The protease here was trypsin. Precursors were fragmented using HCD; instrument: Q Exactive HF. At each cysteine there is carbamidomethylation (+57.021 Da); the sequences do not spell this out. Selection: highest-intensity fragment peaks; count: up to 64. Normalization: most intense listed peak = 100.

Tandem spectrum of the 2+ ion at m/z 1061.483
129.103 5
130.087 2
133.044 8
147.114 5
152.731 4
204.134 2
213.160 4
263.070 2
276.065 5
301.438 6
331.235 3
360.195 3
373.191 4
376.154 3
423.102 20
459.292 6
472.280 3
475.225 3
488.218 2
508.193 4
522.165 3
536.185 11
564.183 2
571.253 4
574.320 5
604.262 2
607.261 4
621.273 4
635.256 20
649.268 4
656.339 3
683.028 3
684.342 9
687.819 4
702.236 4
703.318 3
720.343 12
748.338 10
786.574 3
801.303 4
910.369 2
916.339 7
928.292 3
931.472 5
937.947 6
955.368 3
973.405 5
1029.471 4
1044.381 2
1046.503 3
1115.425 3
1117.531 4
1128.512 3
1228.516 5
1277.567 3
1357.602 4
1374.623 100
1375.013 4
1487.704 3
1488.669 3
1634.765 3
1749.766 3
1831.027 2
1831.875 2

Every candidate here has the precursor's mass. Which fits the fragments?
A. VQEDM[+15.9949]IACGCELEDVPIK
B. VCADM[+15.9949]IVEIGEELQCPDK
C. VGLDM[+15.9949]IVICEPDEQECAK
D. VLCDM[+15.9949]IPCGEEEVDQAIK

Selected: D, VLCDM[+15.9949]IPCGEEEVDQAIK. Number of matched b and y ions: 1 for A, 1 for B, 2 for C and 17 for D.

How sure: near certain, 99%
Assigned peaks: y1-H2O 129.103; y1-NH3 130.087; imm C(cam) 133.044; y1 147.114; b2 213.160; int(DM[+15.9949]) 263.070; int(CD) 276.065; y3 331.235; b3 373.191; int(DM[+15.9949]I) 376.154; int(CDM[+15.9949]) 423.102; y4 459.292; b4 488.218; int(LCDM[+15.9949]) 536.185; b5-CH4SO 571.253; y5 574.320; a5 607.261; b5 635.256; b6-CH4SO 684.342; y12²⁺ 687.819; int(PCGEEE) 702.236; a6 720.343; b6 748.338; y8 931.472; y10 1117.531; y11 1277.567; y12-NH3 1357.602; y12 1374.623; y13 1487.704; y14 1634.765; y15 1749.766